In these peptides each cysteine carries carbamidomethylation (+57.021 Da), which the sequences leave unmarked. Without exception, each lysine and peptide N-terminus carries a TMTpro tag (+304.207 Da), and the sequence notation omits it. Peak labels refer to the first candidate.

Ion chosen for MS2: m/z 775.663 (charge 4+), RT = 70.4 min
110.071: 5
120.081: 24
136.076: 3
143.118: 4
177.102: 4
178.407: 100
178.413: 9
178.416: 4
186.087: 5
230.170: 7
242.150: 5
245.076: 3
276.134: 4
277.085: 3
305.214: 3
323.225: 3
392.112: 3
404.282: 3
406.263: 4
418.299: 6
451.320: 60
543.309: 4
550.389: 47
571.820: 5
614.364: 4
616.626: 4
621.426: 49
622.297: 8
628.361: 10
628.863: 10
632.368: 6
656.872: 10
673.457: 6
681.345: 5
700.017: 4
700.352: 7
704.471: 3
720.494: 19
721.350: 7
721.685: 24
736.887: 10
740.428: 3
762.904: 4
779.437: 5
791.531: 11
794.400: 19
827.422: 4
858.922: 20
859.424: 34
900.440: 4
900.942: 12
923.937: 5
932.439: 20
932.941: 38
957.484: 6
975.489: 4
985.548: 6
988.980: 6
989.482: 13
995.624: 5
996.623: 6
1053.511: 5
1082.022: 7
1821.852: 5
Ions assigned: 451.320 -> y_1, 550.389 -> y_2, 621.426 -> y_3, 720.494 -> y_4, 791.531 -> y_5, 995.624 -> y_7, 404.282 -> b_1, 673.457 -> b_4, 543.309 -> b_7 2+, 571.820 -> b_8 2+, 628.361 -> b_9 2+, 656.872 -> b_10 2+, 736.887 -> b_11 2+, 794.400 -> b_12 2+, 858.922 -> b_13 2+, 932.439 -> b_14 2+, 988.980 -> b_15 2+, 186.087 -> QG internal, 242.150 -> LQ internal, 245.076 -> DE internal, 276.134 -> GFA internal, 277.085 -> EM(+15.99) internal, 392.112 -> DEM(+15.99) internal, 110.071 -> Imm-H, 120.081 -> Imm-F, 305.214 -> whole tag, 628.863 -> b_9 2+ 13C, 859.424 -> b_13 2+ 13C, 932.941 -> b_14 2+ 13C, 989.482 -> b_15 2+ 13C, 996.623 -> y_7 13C
Call: VVGIHM(+15.99)QGLGCDEM(+15.99)LQGFAVAVK
Match confidence: near certain
Bond coverage: 17 of 22 | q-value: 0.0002 | Organism: Homo sapiens | Measured neutral mass: 3098.623 Da | Residues the ladder does not order: V2-I4, H5-Q7, G17-F18

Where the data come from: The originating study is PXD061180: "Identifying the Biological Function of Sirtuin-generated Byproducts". The biological source of the sample is Homo sapiens. Experimental condition: strain: HCT116; material: cell lysate; extract: soluble fraction after 48-58 °C heat gradient; multiplexed treatments: water control, O-acetyl-ADP-ribose, ADP-ribose, nicotinamide, NAD, AMP (1 mM each). Digest: trypsin. Peptides were fragmented with HCD and the spectra were recorded on Orbitrap Fusion Lumos.